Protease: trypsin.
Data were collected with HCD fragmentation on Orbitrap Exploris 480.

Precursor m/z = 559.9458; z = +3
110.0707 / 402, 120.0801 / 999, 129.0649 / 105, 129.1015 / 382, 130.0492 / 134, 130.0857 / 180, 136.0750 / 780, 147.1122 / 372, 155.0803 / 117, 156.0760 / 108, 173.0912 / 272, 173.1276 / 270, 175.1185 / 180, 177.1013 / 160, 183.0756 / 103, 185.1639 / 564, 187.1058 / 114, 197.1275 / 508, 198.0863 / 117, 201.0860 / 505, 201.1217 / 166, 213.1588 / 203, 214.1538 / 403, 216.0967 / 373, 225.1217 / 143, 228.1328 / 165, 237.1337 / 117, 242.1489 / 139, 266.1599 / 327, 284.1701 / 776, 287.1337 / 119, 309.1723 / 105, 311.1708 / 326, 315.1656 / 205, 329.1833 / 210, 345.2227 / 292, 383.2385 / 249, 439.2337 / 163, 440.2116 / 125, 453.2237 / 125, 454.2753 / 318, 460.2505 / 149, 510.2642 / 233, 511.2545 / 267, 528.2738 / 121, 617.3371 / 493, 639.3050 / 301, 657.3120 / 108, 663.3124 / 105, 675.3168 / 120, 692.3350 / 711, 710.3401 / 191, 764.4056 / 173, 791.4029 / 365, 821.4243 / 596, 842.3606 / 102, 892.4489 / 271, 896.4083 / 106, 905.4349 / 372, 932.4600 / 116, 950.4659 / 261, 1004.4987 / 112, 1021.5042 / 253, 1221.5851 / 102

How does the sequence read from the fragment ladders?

Precursor m/z = 559.9458, charge = 3+, neutral mass = 1676.816 Da.

Stepping through the y ions from the C-terminus, beginning from water plus a proton (19.018):
y1 147.1122: +128.0944 = K
y2 284.1701: +137.0579 = H
y3 383.2385: +99.0684 = V
y4 454.2753: +71.0368 = A
y5 617.3371: +163.0618 = Y
y6 764.4056: +147.0685 = F
y7 821.4243: +57.0187 = G
y8 950.4659: +129.0416 = E
y9 1021.5042: +71.0383 = A
y11 1221.5851: +200.0809 = a gap, perhaps A + E
Gap from the last y ion to MH+: 456.24 = a gap, left open

Start at 1.007 (a proton) and follow the b series from the N-terminus:
b2 242.1489: +241.1416 = a gap, perhaps L/I + Q
b3 329.1833: +87.0344 = S
b5 528.2738: +199.0905 = a gap, perhaps A + Q
b6 657.3120: +129.0382 = E

Joining the ladders at b 329.1833 and y 1221.5851: 128.06 = Q
Joining the ladders at b 528.2738 and y 1221.5851: 71.03 = A

From these steps alone: {241.1416}SQAEAEGFYAVHK.

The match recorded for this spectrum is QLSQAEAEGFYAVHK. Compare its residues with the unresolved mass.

The gap of 241.1416 is QL, calculated 241.143.
The whole peptide comes to 1676.816 Da, against 1676.816 measured.

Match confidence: high, 99%
Fragment ions: F immonium at 120.0801; Y immonium at 136.0750; y2 at 284.1701; y7 at 821.4243; int AE at 201.0860; y5 at 617.3371; a2 at 214.1538; H immonium at 110.0707; y1-H2O at 129.1015; int SQ at 216.0967; y1 at 147.1122; y2-H2O at 266.1599; b3-H2O at 311.1708; y4 at 454.2753; b6-H2O at 639.3050; int AE-CO at 173.0912; int LS-CO at 173.1276; y9++ at 511.2545; y8 at 950.4659; y9 at 1021.5042; y3 at 383.2385; b5-H2O at 510.2642; b3 at 329.1833; b7-H2O at 710.3401; y1-NH3 at 130.0857; y6 at 764.4056; int LS at 201.1217; b2-NH3 at 225.1217; b2 at 242.1489; b4-NH3 at 440.2116; b5 at 528.2738; int SQA at 287.1337; int SQ-H2O at 198.0863; int VH at 237.1337; y8-H2O at 932.4600; b6 at 657.3120; b9-H2O at 896.4083; y5++ at 309.1723; int AE-H2O at 183.0756; y11 at 1221.5851